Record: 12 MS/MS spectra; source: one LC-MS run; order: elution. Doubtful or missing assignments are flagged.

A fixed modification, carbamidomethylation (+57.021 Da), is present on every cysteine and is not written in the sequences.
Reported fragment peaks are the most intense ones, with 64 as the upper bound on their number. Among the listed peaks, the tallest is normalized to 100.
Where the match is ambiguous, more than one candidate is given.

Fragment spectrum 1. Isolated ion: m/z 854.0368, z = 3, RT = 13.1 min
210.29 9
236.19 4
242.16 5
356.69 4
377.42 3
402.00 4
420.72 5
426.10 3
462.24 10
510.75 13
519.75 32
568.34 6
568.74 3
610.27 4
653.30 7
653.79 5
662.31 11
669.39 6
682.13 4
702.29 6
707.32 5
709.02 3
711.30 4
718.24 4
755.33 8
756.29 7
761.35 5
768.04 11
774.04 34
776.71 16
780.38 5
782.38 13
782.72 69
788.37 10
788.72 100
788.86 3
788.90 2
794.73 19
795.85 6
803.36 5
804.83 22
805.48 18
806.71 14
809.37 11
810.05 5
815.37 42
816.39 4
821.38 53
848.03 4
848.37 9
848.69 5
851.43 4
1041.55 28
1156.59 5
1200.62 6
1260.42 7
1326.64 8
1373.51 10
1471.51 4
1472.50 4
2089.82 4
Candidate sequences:
1) ER[Label:13C(6)]R[Label:13C(6)]EEQT[Phospho]DTS[Phospho]DGESVTHHIR[Label:13C(6)]	45%
2) ER[Label:13C(6)]R[Label:13C(6)]EEQT[Phospho]DT[Phospho]SDGESVTHHIR[Label:13C(6)]	40%
Ion assignments (best match): 356.69 = b5 2+; 420.72 = b6 2+; 462.24 = b7-H3PO4 2+; 519.75 = b8-H3PO4 2+; 568.34 = y4; 568.74 = b8 2+; 610.27 = b9-H2O 2+; 669.39 = y5; 821.38 = prec-H3PO4 3+; 848.03 = prec-H2O 3+; 848.37 = prec-NH3 3+; 1041.55 = y9; 1156.59 = y10; 1326.64 = y12-H3PO4

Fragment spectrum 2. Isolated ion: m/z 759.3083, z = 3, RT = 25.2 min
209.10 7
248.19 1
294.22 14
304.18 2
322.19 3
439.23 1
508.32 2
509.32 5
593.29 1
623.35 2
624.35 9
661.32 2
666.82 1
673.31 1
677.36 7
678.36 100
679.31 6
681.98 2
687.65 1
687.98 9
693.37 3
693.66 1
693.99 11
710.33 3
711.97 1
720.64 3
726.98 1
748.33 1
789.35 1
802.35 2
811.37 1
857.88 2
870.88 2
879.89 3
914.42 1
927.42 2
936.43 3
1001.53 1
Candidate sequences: no confident match

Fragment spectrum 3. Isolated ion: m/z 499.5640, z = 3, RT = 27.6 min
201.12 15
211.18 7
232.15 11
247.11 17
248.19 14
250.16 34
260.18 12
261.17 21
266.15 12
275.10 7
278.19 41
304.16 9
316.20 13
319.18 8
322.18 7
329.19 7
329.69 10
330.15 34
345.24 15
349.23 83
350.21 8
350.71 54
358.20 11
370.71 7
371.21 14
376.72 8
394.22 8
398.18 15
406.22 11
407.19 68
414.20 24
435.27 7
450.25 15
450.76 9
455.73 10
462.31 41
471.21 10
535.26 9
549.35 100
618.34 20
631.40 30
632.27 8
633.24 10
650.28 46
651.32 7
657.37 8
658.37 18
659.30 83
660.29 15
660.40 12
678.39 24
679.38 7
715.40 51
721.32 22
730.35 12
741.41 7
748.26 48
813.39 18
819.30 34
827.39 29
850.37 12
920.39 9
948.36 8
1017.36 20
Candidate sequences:
1) R[Label:13C(6)]SS[Phospho]SEDAESLAPR[Label:13C(6)]	55%
2) R[Label:13C(6)]SSS[Phospho]EDAESLAPR[Label:13C(6)]	30%
3) R[Label:13C(6)]S[Phospho]SSEDAESLAPR[Label:13C(6)]	15%
Ion assignments (best match): 201.12 = int. SL; 232.15 = b2-H2O; 250.16 = b2; 260.18 = y2-H2O; 261.17 = y2-NH3; 278.19 = y2; 319.18 = b3-H3PO4; 349.23 = y3; 406.22 = b4-H3PO4; 462.31 = y4; 535.26 = b5-H3PO4; 549.35 = y5; 633.24 = b5; 650.28 = b6-H3PO4; 678.39 = y6; 721.32 = b7-H3PO4; 748.26 = b6; 819.30 = b7; 850.37 = b8-H3PO4; 948.36 = b8; 1017.36 = b9-H2O

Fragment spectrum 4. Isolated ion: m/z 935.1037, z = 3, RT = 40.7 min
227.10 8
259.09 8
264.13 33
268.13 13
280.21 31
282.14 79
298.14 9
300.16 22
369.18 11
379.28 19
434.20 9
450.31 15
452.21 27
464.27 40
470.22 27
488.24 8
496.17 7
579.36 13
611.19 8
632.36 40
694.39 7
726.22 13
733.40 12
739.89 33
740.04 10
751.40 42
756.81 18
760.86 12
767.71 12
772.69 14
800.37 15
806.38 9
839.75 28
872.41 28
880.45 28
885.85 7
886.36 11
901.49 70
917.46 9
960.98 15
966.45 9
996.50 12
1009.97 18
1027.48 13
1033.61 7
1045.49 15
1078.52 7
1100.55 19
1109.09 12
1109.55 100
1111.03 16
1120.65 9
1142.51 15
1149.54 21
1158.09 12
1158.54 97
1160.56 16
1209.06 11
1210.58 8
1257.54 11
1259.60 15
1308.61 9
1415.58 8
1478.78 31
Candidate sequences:
1) TSPTTPEASAT[Phospho]NSPCTSK[Label:2H(4)]PATPAPSEK[Label:2H(4)]	60%
2) TSPTTPEASATNS[Phospho]PCTSK[Label:2H(4)]PATPAPSEK[Label:2H(4)]	20%
3) TSPTTPEAS[Phospho]ATNSPCTSK[Label:2H(4)]PATPAPSEK[Label:2H(4)]	15%
Ion assignments (best match): 227.10 = int. PE; 268.13 = b3-H2O; 282.14 = int. PTT-H2O; 298.14 = int. PEA; 300.16 = int. PTT; 369.18 = b4-H2O; 464.27 = y4; 470.22 = b5-H2O; 488.24 = b5; 632.36 = y6; 733.40 = y7; 739.89 = y14 2+; 872.41 = y25 3+; 901.49 = y9; 917.46 = y18-H3PO4 2+; 960.98 = y19-H3PO4 2+; 966.45 = y18 2+; 996.50 = y20-H3PO4 2+; 1009.97 = y19 2+; 1033.61 = y10; 1045.49 = y20 2+; 1109.55 = y22-H3PO4 2+; 1120.65 = y11; 1149.54 = y22-H2O 2+; 1158.54 = y22 2+; 1209.06 = y23 2+; 1210.58 = y24-H3PO4 2+; 1259.60 = y24 2+; 1478.78 = y14

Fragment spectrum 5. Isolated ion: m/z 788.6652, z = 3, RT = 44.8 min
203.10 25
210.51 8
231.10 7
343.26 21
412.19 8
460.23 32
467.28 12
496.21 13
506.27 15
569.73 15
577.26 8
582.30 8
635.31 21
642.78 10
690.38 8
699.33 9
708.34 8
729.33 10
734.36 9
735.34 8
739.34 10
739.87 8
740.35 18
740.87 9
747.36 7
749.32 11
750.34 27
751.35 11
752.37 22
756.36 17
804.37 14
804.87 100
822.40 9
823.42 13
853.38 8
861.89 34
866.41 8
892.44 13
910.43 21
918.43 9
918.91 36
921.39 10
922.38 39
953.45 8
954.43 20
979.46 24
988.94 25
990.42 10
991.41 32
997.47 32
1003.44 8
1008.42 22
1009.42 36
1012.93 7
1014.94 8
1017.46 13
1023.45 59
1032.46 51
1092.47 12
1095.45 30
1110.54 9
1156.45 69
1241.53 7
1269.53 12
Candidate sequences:
1) R[Label:13C(6)]DDIEDGDSM[Oxidation]ISSATS[Phospho]DTGSAK[Label:2H(4)]	70%
2) R[Label:13C(6)]DDIEDGDSM[Oxidation]ISSAT[Phospho]SDTGSAK[Label:2H(4)]	25%
Ion assignments (best match): 467.28 = y5; 496.21 = b9-H2O 2+; 506.27 = b4; 569.73 = b10-H2O 2+; 582.30 = y6; 635.31 = b5; 749.32 = b14-NH3 2+; 750.34 = b6; 752.37 = y8-H3PO4; 823.42 = y9-H3PO4; 910.43 = y10-H3PO4; 921.39 = y9; 922.38 = b8; 990.42 = y10-H2O; 991.41 = b9-H2O; 997.47 = y11-H3PO4; 1008.42 = y10; 1009.42 = b9; 1095.45 = y11; 1110.54 = y12-H3PO4; 1156.45 = b10; 1269.53 = b11

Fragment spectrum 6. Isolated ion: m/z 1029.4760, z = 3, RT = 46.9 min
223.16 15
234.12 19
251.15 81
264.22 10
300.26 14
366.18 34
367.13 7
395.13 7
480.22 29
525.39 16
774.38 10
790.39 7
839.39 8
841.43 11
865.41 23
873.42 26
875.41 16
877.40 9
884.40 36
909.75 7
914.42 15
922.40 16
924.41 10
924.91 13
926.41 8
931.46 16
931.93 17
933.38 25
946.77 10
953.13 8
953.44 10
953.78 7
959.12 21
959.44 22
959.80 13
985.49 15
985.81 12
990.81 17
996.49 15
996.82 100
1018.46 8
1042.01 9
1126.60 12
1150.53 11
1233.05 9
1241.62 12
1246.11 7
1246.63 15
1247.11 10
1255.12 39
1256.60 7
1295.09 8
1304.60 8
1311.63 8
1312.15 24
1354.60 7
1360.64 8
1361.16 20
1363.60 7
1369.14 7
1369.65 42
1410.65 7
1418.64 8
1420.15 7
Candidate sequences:
1) LHDNPLTDENK[Label:2H(4)]EHEADTANMS[Phospho]DK[Label:2H(4)]ELK[Label:2H(4)]	70%
2) LHDNPLTDENK[Label:2H(4)]EHEADT[Phospho]ANMSDK[Label:2H(4)]ELK[Label:2H(4)]	20%
Ion assignments (best match): 223.16 = a2; 251.15 = b2; 264.22 = y2; 366.18 = b3; 367.13 = int. HDN; 480.22 = b4; 525.39 = y4; 774.38 = b13 2+; 790.39 = y6-NH3; 865.41 = b15-H2O 2+; 931.93 = b16 2+; 996.82 = prec-H3PO4 3+; 1018.46 = b9-NH3; 1042.01 = y18-H3PO4 2+; 1126.60 = y10-H3PO4; 1241.62 = y11-H3PO4; 1255.12 = y22-H3PO4 2+; 1295.09 = y22-H2O 2+; 1312.15 = y23-H3PO4 2+; 1369.65 = y24-H3PO4 2+; 1410.65 = y12; 1418.64 = y24 2+

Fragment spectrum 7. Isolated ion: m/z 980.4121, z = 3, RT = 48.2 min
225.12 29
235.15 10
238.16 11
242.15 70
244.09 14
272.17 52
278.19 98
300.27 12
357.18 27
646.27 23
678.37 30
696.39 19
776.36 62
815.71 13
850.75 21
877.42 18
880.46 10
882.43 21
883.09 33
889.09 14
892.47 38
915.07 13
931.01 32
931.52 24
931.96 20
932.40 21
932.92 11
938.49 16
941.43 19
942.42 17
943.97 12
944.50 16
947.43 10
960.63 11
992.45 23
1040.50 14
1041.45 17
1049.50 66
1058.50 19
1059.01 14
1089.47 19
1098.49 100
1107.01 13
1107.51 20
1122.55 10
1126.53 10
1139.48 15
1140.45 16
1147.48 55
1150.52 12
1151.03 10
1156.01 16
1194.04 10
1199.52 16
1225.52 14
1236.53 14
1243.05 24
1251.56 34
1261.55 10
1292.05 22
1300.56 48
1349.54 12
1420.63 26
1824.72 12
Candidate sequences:
1) LQDSSDPDTGSEEEGSSR[Label:13C(6)]LS[Phospho]PPHS[Phospho]PR[Label:13C(6)]	60%
2) LQDSSDPDTGSEEEGSS[Phospho]R[Label:13C(6)]LSPPHS[Phospho]PR[Label:13C(6)]	10%
3) LQDSSDPDTGSEEEGS[Phospho]SR[Label:13C(6)]LSPPHS[Phospho]PR[Label:13C(6)]	5%
4) LQDSSDPDTGS[Phospho]EEEGSSR[Label:13C(6)]LSPPHS[Phospho]PR[Label:13C(6)]	5%
5) other	20%
Ion assignments (best match): 225.12 = b2-NH3; 242.15 = b2; 244.09 = int. QD; 278.19 = y2; 357.18 = b3; 646.27 = b6; 678.37 = y6-H3PO4; 776.36 = y6; 992.45 = y18-H3PO4 2+; 1098.49 = y20-H3PO4 2+; 1147.48 = y20 2+; 1156.01 = y21-H3PO4 2+; 1199.52 = y22-H3PO4 2+; 1300.56 = y24-H3PO4 2+; 1349.54 = y24 2+

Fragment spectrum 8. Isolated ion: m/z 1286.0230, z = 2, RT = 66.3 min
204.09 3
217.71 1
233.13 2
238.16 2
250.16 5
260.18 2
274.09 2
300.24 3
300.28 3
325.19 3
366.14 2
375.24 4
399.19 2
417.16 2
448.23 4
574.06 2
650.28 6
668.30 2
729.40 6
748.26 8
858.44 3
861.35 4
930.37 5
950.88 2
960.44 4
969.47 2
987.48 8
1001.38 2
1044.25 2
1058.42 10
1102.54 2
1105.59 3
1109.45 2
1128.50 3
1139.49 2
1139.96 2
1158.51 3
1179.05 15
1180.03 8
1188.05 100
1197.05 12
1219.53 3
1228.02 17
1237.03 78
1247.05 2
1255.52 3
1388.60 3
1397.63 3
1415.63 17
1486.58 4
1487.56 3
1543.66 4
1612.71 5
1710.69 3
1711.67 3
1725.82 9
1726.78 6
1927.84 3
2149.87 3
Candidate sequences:
1) SR[Label:13C(6)]S[Phospho]ESDLS[Phospho]QPESDEEGYALSGR[Label:13C(6)]	85%
2) S[Phospho]R[Label:13C(6)]SESDLS[Phospho]QPESDEEGYALSGR[Label:13C(6)]	5%
Modifications: a heavy SILAC label on R2, phosphorylation on S3, phosphorylation on S8 and a heavy SILAC label on R22
Chemical formula: C84[13C]12H153N29O49P2
Mass error: +2.5 ppm
Backbone bonds with an ion: 10 of 21
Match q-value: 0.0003
Residues the ladder does not order: S1-R2, E4-D6, S8-Q9, P10-D13, G16-L19, G21-R22
Ion assignments (best match): 233.13 = b2-NH3; 238.16 = y2; 250.16 = b2; 325.19 = y3; 417.16 = b3; 448.23 = b4-H3PO4; 650.28 = b6-H3PO4; 729.40 = y7; 748.26 = b6; 858.44 = y8; 861.35 = b7; 930.37 = b8-H3PO4; 969.47 = y9-H2O; 987.48 = y9; 1058.42 = b9-H3PO4; 1237.03 = prec-H3PO4 2+; 1397.63 = y13-H2O; 1415.63 = y13; 1486.58 = b13-H3PO4; 1612.71 = y15-H3PO4; 1710.69 = y15; 1725.82 = y16-H3PO4; 1927.84 = y18-H3PO4

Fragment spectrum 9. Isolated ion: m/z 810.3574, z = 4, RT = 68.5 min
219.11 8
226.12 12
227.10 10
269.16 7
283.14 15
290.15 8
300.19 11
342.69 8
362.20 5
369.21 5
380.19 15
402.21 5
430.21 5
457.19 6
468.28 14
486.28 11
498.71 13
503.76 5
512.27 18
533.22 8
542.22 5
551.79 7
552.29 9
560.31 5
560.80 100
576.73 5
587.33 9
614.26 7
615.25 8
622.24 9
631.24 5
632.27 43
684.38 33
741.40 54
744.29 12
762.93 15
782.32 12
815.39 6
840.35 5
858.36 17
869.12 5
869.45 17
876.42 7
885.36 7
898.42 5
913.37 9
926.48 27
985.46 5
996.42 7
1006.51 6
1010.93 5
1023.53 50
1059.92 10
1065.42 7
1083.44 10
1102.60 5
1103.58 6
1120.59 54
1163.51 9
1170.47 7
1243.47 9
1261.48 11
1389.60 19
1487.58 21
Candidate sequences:
1) R[Label:13C(6)]HS[Phospho]VSEMTSCPEPQGFSDPPGQGPTGTFR[Label:13C(6)]	85%
2) R[Label:13C(6)]HSVS[Phospho]EMTSCPEPQGFSDPPGQGPTGTFR[Label:13C(6)]	10%
Modifications: a heavy SILAC label on R1, phosphorylation on S3 and a heavy SILAC label on R29
Chemical formula: C120[13C]12H201N40O49PS2
Mass error: -1.3 ppm
Backbone bonds with an ion: 14 of 28
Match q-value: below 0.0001
Residues the ladder does not order: R1-H2, S3-E6, T8-C10, P11-E12, P13-G15, F16-D18, G26-R29
Ion assignments (best match): 226.12 = int. PQ; 227.10 = int. PE; 283.14 = int. PQG; 300.19 = b2; 342.69 = y6 2+; 362.20 = y7-H2O 2+; 369.21 = b3-H3PO4; 380.19 = int. PPGQ; 430.21 = int. PQGF; 457.19 = b7 2+; 468.28 = b4-H3PO4; 486.28 = y4; 498.71 = b8-H2O 2+; 503.76 = y10-NH3 2+; 512.27 = y10 2+; 542.22 = b9-H2O 2+; 551.79 = y11-H2O 2+; 552.29 = y11-NH3 2+; 560.80 = y11 2+; 587.33 = y5; 622.24 = b10-H2O 2+; 631.24 = b10 2+; 632.27 = int. PQGFSD; 684.38 = y6; 741.40 = y7; 744.29 = b12 2+; 782.32 = b6; 815.39 = b7-H3PO4; 869.45 = y8; 876.42 = y17 2+; 885.36 = b15 2+; 913.37 = b7; 926.48 = y9; 996.42 = b8-H2O; 1006.51 = y10-NH3; 1010.93 = b18-H3PO4 2+; 1023.53 = y10; 1059.92 = b18 2+; 1083.44 = b9-H2O; 1120.59 = y11; 1243.47 = b10-H2O; 1261.48 = b10; 1389.60 = b12-H3PO4; 1487.58 = b12

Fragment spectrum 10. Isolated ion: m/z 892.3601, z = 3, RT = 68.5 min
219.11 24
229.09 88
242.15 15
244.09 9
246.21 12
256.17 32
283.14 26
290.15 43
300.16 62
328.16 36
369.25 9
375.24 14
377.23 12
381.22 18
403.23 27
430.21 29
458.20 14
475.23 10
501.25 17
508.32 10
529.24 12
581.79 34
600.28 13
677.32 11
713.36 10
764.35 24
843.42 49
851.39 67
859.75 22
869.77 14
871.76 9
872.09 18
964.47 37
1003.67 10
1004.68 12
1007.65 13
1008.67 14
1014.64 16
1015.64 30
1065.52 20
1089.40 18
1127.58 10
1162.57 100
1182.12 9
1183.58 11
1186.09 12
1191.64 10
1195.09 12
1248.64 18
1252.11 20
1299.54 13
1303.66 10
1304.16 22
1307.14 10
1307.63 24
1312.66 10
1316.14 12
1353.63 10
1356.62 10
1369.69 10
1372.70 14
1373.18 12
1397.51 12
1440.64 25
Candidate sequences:
1) EQGT[Phospho]ESRSS[Phospho]T[Phospho]PLPTISSSAENTR	15%
2) EQGT[Phospho]ES[Phospho]RSST[Phospho]PLPTISSSAENTR	15%
3) EQGT[Phospho]ESRS[Phospho]ST[Phospho]PLPTISSSAENTR	10%
4) EQGTES[Phospho]RSS[Phospho]T[Phospho]PLPTISSSAENTR	10%
5) other	50%
Ion assignments (best match): 501.25 = y4-H2O; 581.79 = y11 2+; 677.32 = y6; 764.35 = y7; 851.39 = y8; 964.47 = y9; 1065.52 = y10; 1162.57 = y11; 1372.70 = y13

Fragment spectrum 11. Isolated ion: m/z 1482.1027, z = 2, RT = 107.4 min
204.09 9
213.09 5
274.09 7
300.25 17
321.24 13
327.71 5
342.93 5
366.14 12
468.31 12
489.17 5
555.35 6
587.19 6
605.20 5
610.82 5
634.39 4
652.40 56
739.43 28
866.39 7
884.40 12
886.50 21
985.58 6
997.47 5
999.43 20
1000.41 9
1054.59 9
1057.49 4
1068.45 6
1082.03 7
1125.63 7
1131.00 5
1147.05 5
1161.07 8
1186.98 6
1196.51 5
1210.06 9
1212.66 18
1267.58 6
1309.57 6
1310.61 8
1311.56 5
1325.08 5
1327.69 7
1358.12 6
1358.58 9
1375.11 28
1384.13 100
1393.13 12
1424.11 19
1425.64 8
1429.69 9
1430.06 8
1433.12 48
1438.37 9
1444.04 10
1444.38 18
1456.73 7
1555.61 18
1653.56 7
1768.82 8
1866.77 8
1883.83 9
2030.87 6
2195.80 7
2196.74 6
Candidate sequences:
1) SEDDSAK[Label:2H(4)]FDS[Phospho]NEEDSAS[Phospho]VFSPSFGLK[Label:2H(4)]	95%
Modifications: a SILAC label on K7, phosphorylation on S10, phosphorylation on S17 and a SILAC label on K26
Chemical formula: C119H169[2H]8N29O55P2
Mass error: -0.5 ppm
Backbone bonds with an ion: 12 of 25
Residues the ladder does not order: S1-A6, K7-F8, S10-E13, S15-S17, G24-K26
Ion assignments: 321.24 = y3; 468.31 = y4; 555.35 = y5; 587.19 = b6-H2O; 605.20 = b6; 634.39 = y6-H2O; 652.40 = y6; 739.43 = y7; 866.39 = b8-H2O; 884.40 = b8; 886.50 = y8; 985.58 = y9; 999.43 = b9; 1054.59 = y10-H3PO4; 1068.45 = b10-H3PO4; 1125.63 = y11-H3PO4; 1131.00 = y20-H3PO4 2+; 1210.06 = y22-H3PO4 2+; 1212.66 = y12-H3PO4; 1267.58 = y23-H3PO4 2+; 1310.61 = y12; 1325.08 = y24-H3PO4 2+; 1327.69 = y13-H3PO4; 1425.64 = y13; 1430.06 = y25-NH3 2+; 1433.12 = prec-H3PO4 2+; 1456.73 = y14-H3PO4; 1555.61 = b14-H3PO4; 1653.56 = b14; 1866.77 = y17-H3PO4

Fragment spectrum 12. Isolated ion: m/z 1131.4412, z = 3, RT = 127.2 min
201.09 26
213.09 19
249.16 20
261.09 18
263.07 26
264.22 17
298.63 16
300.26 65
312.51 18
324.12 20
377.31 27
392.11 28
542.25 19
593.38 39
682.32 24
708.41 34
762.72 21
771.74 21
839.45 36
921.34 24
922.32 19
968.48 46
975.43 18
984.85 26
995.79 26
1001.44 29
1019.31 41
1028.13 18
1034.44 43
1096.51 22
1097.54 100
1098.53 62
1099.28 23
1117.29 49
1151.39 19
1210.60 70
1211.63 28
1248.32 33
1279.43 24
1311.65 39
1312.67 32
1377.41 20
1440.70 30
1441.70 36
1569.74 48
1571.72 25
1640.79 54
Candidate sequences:
1) HADNS[Phospho]S[Phospho]DTEMEDM[Oxidation]IAEETLEEMDSELLK[Label:2H(4)]	75%
2) HADNSS[Phospho]DT[Phospho]EMEDM[Oxidation]IAEETLEEMDSELLK[Label:2H(4)]	10%
3) HADNS[Phospho]SDT[Phospho]EMEDM[Oxidation]IAEETLEEMDSELLK[Label:2H(4)]	10%
Ion assignments (best match): 201.09 = int. AE; 261.09 = int. EM; 263.07 = int. DM[Oxidation]; 264.22 = y2; 377.31 = y3; 392.11 = int. EDM[Oxidation]; 593.38 = y5; 708.41 = y6; 839.45 = y7; 968.48 = y8; 1019.31 = b9-H3PO4; 1097.54 = y9; 1099.28 = b9-H2O; 1117.29 = b9; 1210.60 = y10; 1248.32 = b10; 1311.65 = y11; 1440.70 = y12; 1441.70 = y12 isotope; 1569.74 = y13; 1640.79 = y14

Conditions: Sample source (organism): Homo sapiens. Sample conditions: strain: Jurkat (CD22BBz CAR clone) co-incubated with NALM6; material: cells; time: 15 min co-incubation; extract: phosphopeptides (TiO2 and Fe-NTA enrichment); fraction: high pH fraction 5. Cleaved with trypsin. Peptides were fragmented with HCD and the spectra were recorded on Q Exactive HF-X.